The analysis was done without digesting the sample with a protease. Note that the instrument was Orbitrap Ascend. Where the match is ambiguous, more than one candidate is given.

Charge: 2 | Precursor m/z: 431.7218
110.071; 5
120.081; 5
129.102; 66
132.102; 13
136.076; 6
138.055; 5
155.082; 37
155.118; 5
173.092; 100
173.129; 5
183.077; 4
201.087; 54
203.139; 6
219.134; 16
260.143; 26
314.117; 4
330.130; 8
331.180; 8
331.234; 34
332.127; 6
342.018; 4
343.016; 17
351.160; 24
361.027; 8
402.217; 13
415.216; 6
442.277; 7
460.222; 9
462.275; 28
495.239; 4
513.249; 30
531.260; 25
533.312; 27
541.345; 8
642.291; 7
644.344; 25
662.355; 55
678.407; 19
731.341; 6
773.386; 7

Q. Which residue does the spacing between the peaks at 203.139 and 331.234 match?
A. It works out to 128.095, which fits lysine (K) (residue mass 128.095).

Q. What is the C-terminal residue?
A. L/I, leucine or isoleucine.

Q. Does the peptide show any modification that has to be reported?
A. No, none.

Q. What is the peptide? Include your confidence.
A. AEEAMKAL
Est. probability: 0.99

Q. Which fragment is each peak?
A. {"y1 +L": 132.102, "y2 +A": 203.139, "y3 +K": 331.234, "y4 +M": 462.275, "y5 +A": 533.312, "y6 +E": 662.355, "b2 +AE": 201.087, "b3 +E": 330.130, "b7": 731.341, "y6-H2O": 644.344, "y7-H2O": 773.386, "b2-H2O": 183.077, "b6-H2O": 642.291, "a2": 173.092, "internal MK": 260.143, "internal EAM-H2O": 314.117, "internal AMK": 331.180, "internal EAM": 332.127, "internal AMKA": 402.217, "internal EAMK": 460.222}

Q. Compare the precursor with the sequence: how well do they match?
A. Taking 431.7206 as the calculated m/z, the error equals +2.8 ppm.

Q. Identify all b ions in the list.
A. b2, b3 and b7.

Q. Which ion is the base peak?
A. At m/z 173.092: a2, corresponding to the first 2 residues (AE), charge 1+, minus CO.

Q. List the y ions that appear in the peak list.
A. y1, y2, y3, y4, y5 and y6.